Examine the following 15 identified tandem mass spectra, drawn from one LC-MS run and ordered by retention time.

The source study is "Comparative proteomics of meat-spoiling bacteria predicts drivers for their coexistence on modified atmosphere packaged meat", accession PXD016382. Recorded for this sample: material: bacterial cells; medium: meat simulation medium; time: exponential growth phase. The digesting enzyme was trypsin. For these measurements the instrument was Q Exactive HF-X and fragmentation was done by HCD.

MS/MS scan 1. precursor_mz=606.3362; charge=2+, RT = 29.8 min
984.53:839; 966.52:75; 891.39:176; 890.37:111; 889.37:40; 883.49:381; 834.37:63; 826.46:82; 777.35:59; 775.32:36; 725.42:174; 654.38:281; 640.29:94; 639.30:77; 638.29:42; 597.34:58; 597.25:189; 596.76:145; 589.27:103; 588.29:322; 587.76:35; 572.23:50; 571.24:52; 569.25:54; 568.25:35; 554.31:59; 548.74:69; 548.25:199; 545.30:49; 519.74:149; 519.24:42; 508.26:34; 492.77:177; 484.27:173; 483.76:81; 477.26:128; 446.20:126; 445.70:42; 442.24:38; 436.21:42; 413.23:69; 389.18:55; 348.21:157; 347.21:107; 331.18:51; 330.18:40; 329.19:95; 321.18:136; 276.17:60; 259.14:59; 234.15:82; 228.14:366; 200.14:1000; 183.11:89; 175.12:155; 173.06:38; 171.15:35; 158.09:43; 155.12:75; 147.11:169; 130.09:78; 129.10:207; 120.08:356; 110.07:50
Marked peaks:
  110.07 imm(H)
  158.09 y1-NH3+
  175.12 y1+
  200.14 a2+
  228.14 b2+
  259.14 y2-NH3+
  276.17 y2+
  329.19 b3+
  413.23 y3+
  442.24 y9++
  483.76 y10-H2O++
  484.27 y4+
  492.77 y10++
  654.38 y6+
  725.42 y7+
  826.46 y8+
  883.49 y9+
  966.52 y10-H2O+
  984.53 y10+
Ranking:
1. NITGTAGIAHTR | 0.99
Formula: C50H86N18O17
Error: +13.2 ppm

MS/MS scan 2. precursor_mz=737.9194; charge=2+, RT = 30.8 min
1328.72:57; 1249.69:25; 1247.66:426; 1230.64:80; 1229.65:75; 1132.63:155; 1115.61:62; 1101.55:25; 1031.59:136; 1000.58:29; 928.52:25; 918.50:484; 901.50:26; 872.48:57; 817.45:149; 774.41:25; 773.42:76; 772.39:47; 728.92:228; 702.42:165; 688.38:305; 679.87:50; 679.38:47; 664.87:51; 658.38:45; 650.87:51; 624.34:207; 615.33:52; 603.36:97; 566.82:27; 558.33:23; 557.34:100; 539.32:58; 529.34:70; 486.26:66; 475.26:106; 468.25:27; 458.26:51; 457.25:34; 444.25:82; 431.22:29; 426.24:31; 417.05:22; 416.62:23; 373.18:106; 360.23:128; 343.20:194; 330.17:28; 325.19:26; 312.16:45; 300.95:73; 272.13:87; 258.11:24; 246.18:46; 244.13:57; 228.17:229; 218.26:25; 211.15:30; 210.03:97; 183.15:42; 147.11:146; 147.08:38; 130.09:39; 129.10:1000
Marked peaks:
  129.10 y1-H2O+
  130.09 y1-NH3+
  147.11 y1+
  211.15 b2-NH3+
  228.17 b2+
  244.13 internal-KD
  246.18 y2+
  312.16 internal-DTI-H2O
  325.19 b3-H2O+
  330.17 internal-DTI
  343.20 b3+
  360.23 y3+
  426.24 b4-H2O+
  431.22 internal-DTIT
  444.25 b4+
  457.25 y4-H2O+
  458.26 internal-KDTI
  475.26 y4+
  529.34 a5+
  539.32 b5-H2O+
  557.34 b5+
  566.82 y10++
  603.36 y5+
  615.33 b11++
  624.34 y11++
  658.38 b6+
  664.87 b12++
  679.38 y12-H2O++
  679.87 y12-NH3++
  688.38 y12++
  702.42 y6+
  728.92 precursor-H2O++
  773.42 b7+
  817.45 y7+
  872.48 b8+
  918.50 y8+
  1000.58 b9+
  1031.59 y9+
  1115.61 b10+
  1132.63 y10+
  1229.65 b11+
  1230.64 y11-NH3+
  1247.66 y11+
  1328.72 b12+
Ranking:
1. VKDTITDVKDNVK | 0.99
Formula: C63H111N17O23
Error: +13.8 ppm

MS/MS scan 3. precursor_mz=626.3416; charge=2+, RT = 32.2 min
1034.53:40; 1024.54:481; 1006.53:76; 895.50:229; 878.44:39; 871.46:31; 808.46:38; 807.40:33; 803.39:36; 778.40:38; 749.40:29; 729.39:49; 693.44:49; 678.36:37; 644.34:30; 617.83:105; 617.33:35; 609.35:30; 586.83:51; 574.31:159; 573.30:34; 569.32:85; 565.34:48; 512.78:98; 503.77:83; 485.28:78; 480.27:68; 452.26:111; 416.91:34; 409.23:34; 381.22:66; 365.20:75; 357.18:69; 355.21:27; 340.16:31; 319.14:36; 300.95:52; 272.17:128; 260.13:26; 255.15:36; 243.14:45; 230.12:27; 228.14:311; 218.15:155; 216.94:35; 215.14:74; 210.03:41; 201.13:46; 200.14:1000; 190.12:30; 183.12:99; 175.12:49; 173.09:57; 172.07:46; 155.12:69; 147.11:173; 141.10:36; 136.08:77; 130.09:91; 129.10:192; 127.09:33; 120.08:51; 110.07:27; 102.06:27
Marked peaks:
  102.06 imm(E)
  129.10 y1-H2O+
  130.09 y1-NH3+
  136.08 imm(Y)
  147.11 y1+
  200.14 a2+
  201.13 y2-NH3+
  215.14 internal-IE-CO
  218.15 y2+
  228.14 b2+
  243.14 internal-IE
  340.16 b3-NH3+
  357.18 b3+
  381.22 y3+
  452.26 y4+
  503.77 y9-H2O++
  512.78 y9++
  565.34 y5+
  569.32 y10++
  617.33 precursor-H2O++
  617.83 precursor-NH3++
  693.44 y6+
  808.46 y7+
  871.46 b8+
  895.50 y8+
  1006.53 y9-H2O+
  1024.54 y9+
  1034.53 b9+
Ranking:
1. NIESDKIAYAK | 0.99
Formula: C55H90N14O19
Error: +14.4 ppm

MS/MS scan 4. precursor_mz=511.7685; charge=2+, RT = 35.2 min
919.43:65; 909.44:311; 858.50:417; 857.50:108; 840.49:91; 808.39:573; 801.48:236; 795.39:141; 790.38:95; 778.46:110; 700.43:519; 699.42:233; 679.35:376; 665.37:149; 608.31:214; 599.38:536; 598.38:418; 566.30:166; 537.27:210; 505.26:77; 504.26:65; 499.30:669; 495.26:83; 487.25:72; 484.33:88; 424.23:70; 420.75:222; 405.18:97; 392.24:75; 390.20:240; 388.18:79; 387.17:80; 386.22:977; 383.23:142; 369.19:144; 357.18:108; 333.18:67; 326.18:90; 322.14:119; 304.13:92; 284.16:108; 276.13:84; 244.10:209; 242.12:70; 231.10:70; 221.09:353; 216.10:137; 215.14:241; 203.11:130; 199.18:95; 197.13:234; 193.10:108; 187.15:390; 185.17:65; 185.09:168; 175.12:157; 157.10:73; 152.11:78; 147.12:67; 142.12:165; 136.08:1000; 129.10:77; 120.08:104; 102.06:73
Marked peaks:
  102.06 imm(E)
  120.08 imm(F)
  129.10 y1-H2O+
  147.12 y1+
  187.15 a2+
  197.13 b2-H2O+
  215.14 b2+
  244.10 internal-GGE
  326.18 b3-H2O+
  333.18 y3+
  390.20 y4+
  537.27 y5+
  608.31 y6+
  679.35 y7+
  790.38 y8-H2O+
  808.39 y8+
  909.44 y9+
Ranking:
1. LTEAAFGGEK | 0.99
Formula: C45H71N11O16
Error: +14.1 ppm
Looks chimeric with: YGTTVIPNR/2 at m/z 510.78, with b2+ 221.09, b3+ 322.14, y3+ 386.22, y4+ 499.30, y5+ 598.38, y6+ 699.42, y8+ 857.50

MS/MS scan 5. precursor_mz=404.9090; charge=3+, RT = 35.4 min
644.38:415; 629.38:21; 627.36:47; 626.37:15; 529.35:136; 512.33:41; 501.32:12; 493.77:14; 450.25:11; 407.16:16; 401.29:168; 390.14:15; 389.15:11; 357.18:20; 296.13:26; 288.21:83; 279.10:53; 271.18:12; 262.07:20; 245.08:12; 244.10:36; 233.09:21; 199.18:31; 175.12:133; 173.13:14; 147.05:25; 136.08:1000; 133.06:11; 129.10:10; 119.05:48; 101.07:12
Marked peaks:
  101.07 imm(Q)
  129.10 y1-H2O+
  199.18 a2+
  493.77 y8++
  501.32 y4+
  629.38 y5+
Ranking:
1. LIDELQTRPK | 0.90
Formula: C53H93N15O17
Error: +14.6 ppm

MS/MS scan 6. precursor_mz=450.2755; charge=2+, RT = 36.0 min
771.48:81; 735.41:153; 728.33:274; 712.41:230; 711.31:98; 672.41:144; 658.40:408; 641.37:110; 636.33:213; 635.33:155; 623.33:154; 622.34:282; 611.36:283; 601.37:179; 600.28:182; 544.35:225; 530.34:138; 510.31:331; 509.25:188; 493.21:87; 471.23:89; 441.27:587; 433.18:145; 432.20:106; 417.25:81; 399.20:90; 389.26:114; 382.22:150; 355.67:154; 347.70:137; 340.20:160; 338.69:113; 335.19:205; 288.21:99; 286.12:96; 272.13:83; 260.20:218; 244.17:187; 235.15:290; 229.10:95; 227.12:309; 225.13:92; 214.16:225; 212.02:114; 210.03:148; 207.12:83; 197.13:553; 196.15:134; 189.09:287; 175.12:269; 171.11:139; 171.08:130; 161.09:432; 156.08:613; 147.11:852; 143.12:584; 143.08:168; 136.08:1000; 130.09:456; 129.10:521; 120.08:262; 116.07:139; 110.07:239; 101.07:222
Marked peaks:
  101.07 a1+
  129.10 y1-H2O+
  130.09 y1-NH3+
  147.11 y1+
  214.16 a2+
  225.13 b2-NH3+
  244.17 y4++
  260.20 y2+
  286.12 internal-NGN
  441.27 precursor-H2O++
  509.25 b5-H2O+
  544.35 y5+
  622.34 b6-H2O+
  641.37 y6-NH3+
  658.40 y6+
  771.48 y7+
Ranking:
1. QLNGNIIK | 0.99
Formula: C39H70N12O12
Error: +14.2 ppm

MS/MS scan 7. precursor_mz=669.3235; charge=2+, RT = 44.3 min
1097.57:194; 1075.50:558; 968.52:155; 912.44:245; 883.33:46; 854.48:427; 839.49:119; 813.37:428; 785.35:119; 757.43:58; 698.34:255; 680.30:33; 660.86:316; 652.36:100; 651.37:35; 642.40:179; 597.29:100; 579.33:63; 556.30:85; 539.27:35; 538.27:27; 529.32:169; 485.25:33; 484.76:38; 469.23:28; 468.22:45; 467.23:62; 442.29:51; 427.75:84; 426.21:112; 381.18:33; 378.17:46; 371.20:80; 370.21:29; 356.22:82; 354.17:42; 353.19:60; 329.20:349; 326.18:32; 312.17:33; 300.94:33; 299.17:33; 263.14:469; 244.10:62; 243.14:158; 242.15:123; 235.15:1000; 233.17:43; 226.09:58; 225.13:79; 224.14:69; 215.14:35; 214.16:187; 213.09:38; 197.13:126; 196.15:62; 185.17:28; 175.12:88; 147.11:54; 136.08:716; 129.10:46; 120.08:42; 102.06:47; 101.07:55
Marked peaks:
  136.08 imm(Y)
  175.12 y1+
  235.15 a2+
  263.14 b2+
  378.17 internal-YVD
  426.21 b3+
  469.23 y3+
  597.29 y5+
  698.34 y6+
  813.37 y7+
  912.44 y8+
  1075.50 y9+
Ranking:
1. YVYVDTGAMYR | 0.99
Formula: C61H88N14O18S
Error: +15.1 ppm
Looks chimeric with: QLENPDISIPGR/2 at m/z 669.86, with b2+ 242.15, y3+ 329.20, b3+ 371.20, y5+ 529.32, y6+ 642.40, y7+ 757.43, y8+ 854.48, y9+ 968.52, y10+ 1097.57

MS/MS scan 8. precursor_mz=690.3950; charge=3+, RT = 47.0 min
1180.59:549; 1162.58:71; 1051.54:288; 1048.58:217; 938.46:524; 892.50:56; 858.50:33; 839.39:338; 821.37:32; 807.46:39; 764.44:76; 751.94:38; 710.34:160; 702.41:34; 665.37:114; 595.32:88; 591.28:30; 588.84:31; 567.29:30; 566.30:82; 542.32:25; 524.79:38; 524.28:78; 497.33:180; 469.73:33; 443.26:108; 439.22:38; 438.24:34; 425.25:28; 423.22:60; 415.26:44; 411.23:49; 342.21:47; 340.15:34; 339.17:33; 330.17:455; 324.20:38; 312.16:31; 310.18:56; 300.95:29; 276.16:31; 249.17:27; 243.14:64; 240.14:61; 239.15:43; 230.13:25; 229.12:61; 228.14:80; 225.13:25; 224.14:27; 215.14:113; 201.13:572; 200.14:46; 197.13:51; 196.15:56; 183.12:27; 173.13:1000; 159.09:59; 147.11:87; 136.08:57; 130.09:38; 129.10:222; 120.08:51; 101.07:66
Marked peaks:
  101.07 imm(Q)
  129.10 y1-H2O+
  130.09 y1-NH3+
  136.08 imm(Y)
  147.11 y1+
  197.13 a2+
  225.13 b2+
  310.18 y2+
  312.16 a3+
  340.15 b3+
  411.23 a4+
  439.22 b4+
  524.79 y9++
  588.84 y10++
  702.41 y12++
  751.94 y13++
  807.46 y14-NH3++
  1048.58 y9+
Ranking:
1. [-17.0265]-QIDVQVVQKPETAVQLYK | 0.90
Formula: C94H153N23O29
Error: +20.6 ppm
Looks chimeric with: TVEIVEDATFEK/2 at m/z 690.86, with b2+ 201.13, y2+ 276.16, b3+ 330.17, b4+ 443.26, y4+ 524.28, b5+ 542.32, y5+ 595.32, y6+ 710.34, y7+ 839.39, y8+ 938.46, y9+ 1051.54, y10+ 1180.59

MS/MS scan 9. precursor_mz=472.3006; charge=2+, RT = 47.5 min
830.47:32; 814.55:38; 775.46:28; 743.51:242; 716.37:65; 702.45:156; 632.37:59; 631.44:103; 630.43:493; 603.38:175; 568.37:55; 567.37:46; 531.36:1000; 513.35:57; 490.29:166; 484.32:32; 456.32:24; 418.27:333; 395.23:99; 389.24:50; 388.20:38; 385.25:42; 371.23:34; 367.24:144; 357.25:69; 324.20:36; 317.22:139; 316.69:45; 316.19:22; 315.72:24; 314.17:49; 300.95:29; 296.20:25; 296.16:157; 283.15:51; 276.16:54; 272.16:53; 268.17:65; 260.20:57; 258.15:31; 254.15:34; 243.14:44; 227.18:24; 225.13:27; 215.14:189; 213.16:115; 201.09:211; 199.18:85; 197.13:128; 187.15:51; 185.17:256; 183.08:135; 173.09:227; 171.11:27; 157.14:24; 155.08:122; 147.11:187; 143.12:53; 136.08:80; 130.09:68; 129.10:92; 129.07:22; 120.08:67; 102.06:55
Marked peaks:
  102.06 a1+
  129.10 y1-H2O+
  130.09 y1-NH3+
  143.12 internal-GI-CO
  147.11 y1+
  171.11 internal-GI
  173.09 a2+
  183.08 b2-H2O+
  185.17 internal-LV-CO
  187.15 internal-LT-CO
  197.13 internal-LT-H2O
  201.09 b2+
  213.16 internal-LV
  215.14 internal-LT
  254.15 internal-LTG-H2O
  260.20 y2+
  272.16 internal-LTG
  296.16 b3-H2O+
  314.17 b3+
  315.72 y6++
  317.22 y3+
  371.23 internal-VLTG
  385.25 internal-LTGI
  395.23 b4-H2O+
  418.27 y4+
  513.35 y5-H2O+
  531.36 y5+
  630.43 y6+
  743.51 y7+
  814.55 y8+
Ranking:
1. EALVLTGIK | 0.99
Formula: C43H78N10O13
Error: +12.3 ppm

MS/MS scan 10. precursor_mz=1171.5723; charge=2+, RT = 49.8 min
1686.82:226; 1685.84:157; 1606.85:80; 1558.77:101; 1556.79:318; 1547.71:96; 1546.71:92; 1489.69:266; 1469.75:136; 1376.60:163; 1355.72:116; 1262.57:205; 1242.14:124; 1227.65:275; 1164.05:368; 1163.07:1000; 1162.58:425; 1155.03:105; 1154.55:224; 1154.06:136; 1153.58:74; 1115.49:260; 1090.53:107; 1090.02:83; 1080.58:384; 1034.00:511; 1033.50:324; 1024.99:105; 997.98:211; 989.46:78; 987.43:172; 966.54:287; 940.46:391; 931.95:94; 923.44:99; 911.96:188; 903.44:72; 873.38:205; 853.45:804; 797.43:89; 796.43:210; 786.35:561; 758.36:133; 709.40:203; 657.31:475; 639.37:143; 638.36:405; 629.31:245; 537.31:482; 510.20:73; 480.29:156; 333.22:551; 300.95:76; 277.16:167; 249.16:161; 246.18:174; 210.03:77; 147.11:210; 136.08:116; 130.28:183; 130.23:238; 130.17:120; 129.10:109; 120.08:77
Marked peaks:
  120.08 imm(F)
  129.10 y1-H2O+
  136.08 imm(Y)
  147.11 y1+
  246.18 y2+
  249.16 a2+
  277.16 b2+
  333.22 y3+
  480.29 y4+
  537.31 y5+
  629.31 a6+
  638.36 y6+
  657.31 b6+
  709.40 y7+
  758.36 a7+
  786.35 b7+
  796.43 y8+
  853.45 y9+
  873.38 b8+
  903.44 y17-NH3++
  911.96 y17++
  931.95 y18-NH3++
  940.46 y18++
  966.54 y10+
  987.43 b9+
  989.46 y19-NH3++
  997.98 y19++
  1024.99 y20-NH3++
  1033.50 y20++
  1034.00 y20++ isotope
  1080.58 y11+
  1115.49 b10+
  1163.07 precursor-NH3++
  1227.65 y12+
  1262.57 b11+
  1355.72 y13+
  1376.60 b12+
  1469.75 y14+
  1489.69 b13+
  1546.71 b14+
  1547.71 b14+ isotope
  1556.79 y15+
  1685.84 y16+
Ranking:
1. YLADGHESNQFNLGSATGFSVK | 0.99
Formula: C103H152N28O35
Error: +13.9 ppm

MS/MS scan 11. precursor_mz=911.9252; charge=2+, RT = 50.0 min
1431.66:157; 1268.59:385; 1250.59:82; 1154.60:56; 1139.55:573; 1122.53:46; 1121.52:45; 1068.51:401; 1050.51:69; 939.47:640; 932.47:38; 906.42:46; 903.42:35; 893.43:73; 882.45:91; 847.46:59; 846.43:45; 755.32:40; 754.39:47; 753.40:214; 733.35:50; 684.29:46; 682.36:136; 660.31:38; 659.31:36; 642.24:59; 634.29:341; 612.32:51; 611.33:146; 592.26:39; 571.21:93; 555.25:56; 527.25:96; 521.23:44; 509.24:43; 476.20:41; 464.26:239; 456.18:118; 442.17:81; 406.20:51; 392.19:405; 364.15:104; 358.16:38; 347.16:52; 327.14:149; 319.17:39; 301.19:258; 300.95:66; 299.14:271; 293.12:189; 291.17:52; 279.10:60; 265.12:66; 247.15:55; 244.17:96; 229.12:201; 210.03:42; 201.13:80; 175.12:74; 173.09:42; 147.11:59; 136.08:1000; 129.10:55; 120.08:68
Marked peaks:
  120.08 imm(F)
  129.10 y1-H2O+
  136.08 imm(Y)
  147.11 y1+
  201.13 a2+
  229.12 b2+
  244.17 y2+
  265.12 internal-YE-CO
  279.10 internal-DY
  293.12 internal-YE
  299.14 internal-YY-CO
  301.19 y3+
  327.14 internal-YY
  364.15 internal-YEA
  392.19 b3+
  442.17 internal-DYY
  456.18 internal-YYE
  464.26 y4+
  555.25 b4+
  571.21 internal-DYYE
  611.33 y5+
  682.36 y6+
  753.40 y7+
  882.45 y8+
  939.47 y9+
  1050.51 y10-H2O+
  1068.51 y10+
  1122.53 y11-NH3+
  1139.55 y11+
  1250.59 y12-H2O+
  1268.59 y12+
  1431.66 y13+
Ranking:
1. LDYYEAEGEAAFYGPK | 0.99
Formula: C85H115N17O28
Error: +14.3 ppm

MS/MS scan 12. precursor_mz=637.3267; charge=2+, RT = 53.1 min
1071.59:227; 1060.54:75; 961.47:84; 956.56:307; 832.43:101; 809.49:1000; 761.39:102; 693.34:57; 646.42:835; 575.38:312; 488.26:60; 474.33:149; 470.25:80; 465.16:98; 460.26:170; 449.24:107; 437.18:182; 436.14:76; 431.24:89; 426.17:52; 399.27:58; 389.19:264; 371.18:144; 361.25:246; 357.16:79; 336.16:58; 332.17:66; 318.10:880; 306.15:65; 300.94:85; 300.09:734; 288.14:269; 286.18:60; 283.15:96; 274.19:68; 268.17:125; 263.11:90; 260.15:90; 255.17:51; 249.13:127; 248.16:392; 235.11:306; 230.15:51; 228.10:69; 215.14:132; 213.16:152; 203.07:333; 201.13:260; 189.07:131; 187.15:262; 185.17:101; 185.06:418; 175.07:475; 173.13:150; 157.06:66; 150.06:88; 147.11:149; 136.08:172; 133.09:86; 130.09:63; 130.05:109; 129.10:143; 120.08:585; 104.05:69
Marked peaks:
  120.08 imm(F)
  129.10 y1-H2O+
  130.09 y1-NH3+
  136.08 imm(Y)
  147.11 y1+
  175.07 a2+
  185.06 b2-H2O+
  187.15 internal-TL-CO
  203.07 b2+
  215.14 internal-TL
  230.15 y2-H2O+
  235.11 internal-YA
  248.16 y2+
  263.11 internal-DF
  268.17 internal-ATL-H2O
  286.18 internal-ATL
  300.09 b3-H2O+
  318.10 b3+
  336.16 internal-YAT
  361.25 y3+
  399.27 internal-ATLI
  426.17 internal-DFY
  449.24 internal-YATL
  465.16 b4+
  474.33 y4+
  575.38 y5+
  646.42 y6+
  809.49 y7+
  956.56 y8+
  1071.59 y9+
Ranking:
1. DSDFYATLITK | 0.99
Formula: C58H88N12O20
Error: +11.8 ppm

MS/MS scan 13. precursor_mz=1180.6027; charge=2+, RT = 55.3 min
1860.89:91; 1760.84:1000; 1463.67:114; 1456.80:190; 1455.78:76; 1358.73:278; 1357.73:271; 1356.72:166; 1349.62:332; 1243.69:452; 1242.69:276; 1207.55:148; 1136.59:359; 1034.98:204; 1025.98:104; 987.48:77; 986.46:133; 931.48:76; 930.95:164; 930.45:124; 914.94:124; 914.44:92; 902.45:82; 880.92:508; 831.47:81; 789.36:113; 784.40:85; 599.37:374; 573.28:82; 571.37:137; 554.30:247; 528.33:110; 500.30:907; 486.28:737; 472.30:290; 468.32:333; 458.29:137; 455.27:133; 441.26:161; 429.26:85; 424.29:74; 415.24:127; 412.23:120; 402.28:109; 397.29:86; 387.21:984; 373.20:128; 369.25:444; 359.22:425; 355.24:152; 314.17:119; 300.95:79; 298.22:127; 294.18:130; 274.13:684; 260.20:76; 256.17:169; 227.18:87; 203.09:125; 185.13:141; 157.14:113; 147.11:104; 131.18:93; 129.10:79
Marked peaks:
  129.10 y1-H2O+
  147.11 y1+
  157.14 internal-AI-CO
  185.13 internal-AI
  203.09 b2+
  227.18 internal-IL
  256.17 internal-AAI
  274.13 b3+
  294.18 y2+
  298.22 internal-AIL
  359.22 a4+
  369.25 internal-AAIL
  387.21 b4+
  412.23 internal-PSLN
  472.30 a5+
  500.30 b5+
  554.30 y4+
  571.37 a6+
  599.37 b6+
  784.40 y6+
  880.92 y15++
  930.45 y16++
  930.95 y16++ isotope
  986.46 y8+
  1349.62 y11+
  1356.72 b13-NH3+
  1357.73 b13-NH3+ isotope
  1358.73 b13-NH3+ 2nd isotope
  1463.67 y12+
  1760.84 y15+
Ranking:
1. MAAILVPSLNPHESDETPYFK at M+1 | 0.90
Formula: C107H163N25O33S

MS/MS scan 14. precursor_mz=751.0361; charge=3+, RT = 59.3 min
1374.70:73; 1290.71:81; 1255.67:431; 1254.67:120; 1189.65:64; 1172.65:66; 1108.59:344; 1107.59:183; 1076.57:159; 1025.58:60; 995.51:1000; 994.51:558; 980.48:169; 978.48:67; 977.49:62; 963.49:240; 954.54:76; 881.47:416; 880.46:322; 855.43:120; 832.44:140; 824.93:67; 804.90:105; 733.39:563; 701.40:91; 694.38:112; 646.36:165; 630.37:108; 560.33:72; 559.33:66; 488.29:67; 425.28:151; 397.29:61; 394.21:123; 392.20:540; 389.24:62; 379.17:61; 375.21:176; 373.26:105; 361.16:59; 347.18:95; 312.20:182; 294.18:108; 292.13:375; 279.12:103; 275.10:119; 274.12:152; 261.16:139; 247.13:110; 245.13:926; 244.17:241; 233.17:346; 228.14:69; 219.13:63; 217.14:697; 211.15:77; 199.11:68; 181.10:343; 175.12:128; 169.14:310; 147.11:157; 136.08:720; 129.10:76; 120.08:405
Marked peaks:
  120.08 imm(F)
  129.10 y1-H2O+
  136.08 imm(Y)
  147.11 y1+
  274.12 b2-H2O+
  275.10 b2-NH3+
  292.13 b2+
  361.16 b3-H2O+
  379.17 b3+
  389.24 y3+
  804.90 y14++
  855.43 y15++
  954.54 y8+
  980.48 y17++
  1025.58 y9+
  1172.65 y10+
  1374.70 y12+
Ranking:
1. YQSYTSFSDFASHIVELEK | 0.99
Formula: C103H147N23O34
Error: +17.0 ppm
Looks chimeric with: IPTIIMMAGLQGAGK/2 at m/z 750.93, with b2+ 211.15, b3+ 312.20, b4+ 425.28, y7+ 630.37, y8+ 701.40, y9+ 832.44, y10+ 963.49, y11+ 1076.57, y12+ 1189.65, y13+ 1290.71

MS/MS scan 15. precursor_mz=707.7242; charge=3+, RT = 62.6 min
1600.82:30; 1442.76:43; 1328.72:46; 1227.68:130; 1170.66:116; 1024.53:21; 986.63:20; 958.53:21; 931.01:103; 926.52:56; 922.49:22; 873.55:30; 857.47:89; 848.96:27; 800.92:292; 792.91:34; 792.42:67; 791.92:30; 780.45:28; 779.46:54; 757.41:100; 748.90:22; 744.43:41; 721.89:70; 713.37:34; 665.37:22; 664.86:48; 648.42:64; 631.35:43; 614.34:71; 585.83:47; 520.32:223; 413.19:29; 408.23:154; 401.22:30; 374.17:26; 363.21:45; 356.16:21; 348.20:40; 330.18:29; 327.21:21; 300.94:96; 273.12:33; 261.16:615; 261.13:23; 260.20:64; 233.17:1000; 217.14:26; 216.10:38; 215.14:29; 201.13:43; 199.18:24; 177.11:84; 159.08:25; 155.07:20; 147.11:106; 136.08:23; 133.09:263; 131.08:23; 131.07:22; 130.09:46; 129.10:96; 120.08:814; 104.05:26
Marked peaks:
  104.05 imm(M)
  120.08 imm(F)
  129.10 y1-H2O+
  130.09 y1-NH3+
  131.08 internal-SA-CO
  136.08 imm(Y)
  147.11 y1+
  159.08 internal-SA
  201.13 internal-IS
  216.10 internal-NT
  233.17 a2+
  260.20 y2+
  261.16 b2+
  273.12 internal-SAN
  330.18 internal-FIS-H2O
  348.20 internal-FIS
  374.17 internal-SANT
  408.23 b3+
  520.32 y4+
  585.83 y9++
  614.34 y10++
  648.42 y5+
  664.86 y11++
  713.37 y12-NH3++
  721.89 y12++
  748.90 y13-NH3++
  757.41 y13++
  779.46 y6+
  791.92 y14-H2O++
  792.42 b14-H2O++
  792.91 b14-NH3++
  800.92 y14++
  848.96 y15-NH3++
  857.47 y15++
  922.49 y16-NH3++
  926.52 y7+
  931.01 y16++
  1170.66 y9+
  1227.68 y10+
  1328.72 y11+
  1442.76 y12+
  1600.82 y14+
Ranking:
1. FLFISANTGPFFMKPYLK | 0.99
Formula: C106H153N21O23S
Error: +16.0 ppm